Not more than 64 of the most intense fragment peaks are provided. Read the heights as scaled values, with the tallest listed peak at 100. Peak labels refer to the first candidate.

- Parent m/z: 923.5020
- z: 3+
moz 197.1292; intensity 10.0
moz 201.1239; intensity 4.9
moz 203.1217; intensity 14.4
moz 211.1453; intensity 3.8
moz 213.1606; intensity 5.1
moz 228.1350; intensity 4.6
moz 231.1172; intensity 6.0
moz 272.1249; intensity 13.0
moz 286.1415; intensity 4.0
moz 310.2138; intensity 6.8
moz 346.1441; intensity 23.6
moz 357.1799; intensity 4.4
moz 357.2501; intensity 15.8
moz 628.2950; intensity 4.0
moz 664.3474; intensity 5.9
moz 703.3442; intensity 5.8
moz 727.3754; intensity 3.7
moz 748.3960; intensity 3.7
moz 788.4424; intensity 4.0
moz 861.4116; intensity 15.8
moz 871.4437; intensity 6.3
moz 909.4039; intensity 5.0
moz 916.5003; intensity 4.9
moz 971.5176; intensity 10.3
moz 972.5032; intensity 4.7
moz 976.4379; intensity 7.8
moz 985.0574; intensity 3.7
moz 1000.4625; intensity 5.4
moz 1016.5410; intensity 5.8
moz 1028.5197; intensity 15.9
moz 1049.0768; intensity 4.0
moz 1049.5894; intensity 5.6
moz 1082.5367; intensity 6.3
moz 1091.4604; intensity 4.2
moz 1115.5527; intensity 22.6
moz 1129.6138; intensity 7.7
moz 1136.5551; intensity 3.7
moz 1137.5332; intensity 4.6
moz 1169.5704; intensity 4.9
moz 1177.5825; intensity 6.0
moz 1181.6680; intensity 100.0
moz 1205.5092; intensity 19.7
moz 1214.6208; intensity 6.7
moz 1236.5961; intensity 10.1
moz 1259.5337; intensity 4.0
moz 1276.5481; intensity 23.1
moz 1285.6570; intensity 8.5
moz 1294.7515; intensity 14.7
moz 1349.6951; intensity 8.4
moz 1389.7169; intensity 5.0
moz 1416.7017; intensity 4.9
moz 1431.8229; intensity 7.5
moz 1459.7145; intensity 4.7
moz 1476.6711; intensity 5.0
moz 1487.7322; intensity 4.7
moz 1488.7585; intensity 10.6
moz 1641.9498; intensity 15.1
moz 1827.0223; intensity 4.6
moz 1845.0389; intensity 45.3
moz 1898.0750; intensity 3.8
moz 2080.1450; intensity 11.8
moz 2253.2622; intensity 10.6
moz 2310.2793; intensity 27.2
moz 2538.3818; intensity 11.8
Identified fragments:
m/z 971.52: y10
m/z 1181.67: y12
m/z 1294.75: y13
m/z 1431.82: y14
m/z 1641.95: y16
m/z 1827.02: y18
m/z 1898.08: y19
m/z 985.06: y20²⁺
m/z 1049.08: y21²⁺
m/z 2253.26: y23
m/z 2310.28: y24
m/z 2538.38: y26
m/z 231.12: b2
m/z 346.14: b3
m/z 871.44: b9
m/z 2080.15: y21-NH3
m/z 203.12: a2
m/z 197.13: internal PV
m/z 201.12: internal LS
m/z 211.15: internal PL
m/z 228.14: internal VQ
m/z 286.14: internal DLG
Candidate peptides:
- MVDLGGVQAAANPLHIPLSGPVANAVTR	0.90
PTMs: none; Elemental formula: C121H202N36O36S; Theoretical neutral mass: 2767.4803 Da; Precursor error: +1.4 ppm; Explained intensity: 45%; Observed mass: 2767.484 Da; Termini: one end was not made by the enzyme

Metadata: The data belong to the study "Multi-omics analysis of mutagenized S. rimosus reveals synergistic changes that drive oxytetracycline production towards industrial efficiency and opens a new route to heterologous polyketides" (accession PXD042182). The analysed material came from Streptomyces rimosus subsp. rimosus. The sample: material: cells. Protease for the digest: trypsin. The data come from Q Exactive HF. Multiply charged fragments may be listed at their singly charged m/z, since the data were charge-deconvoluted.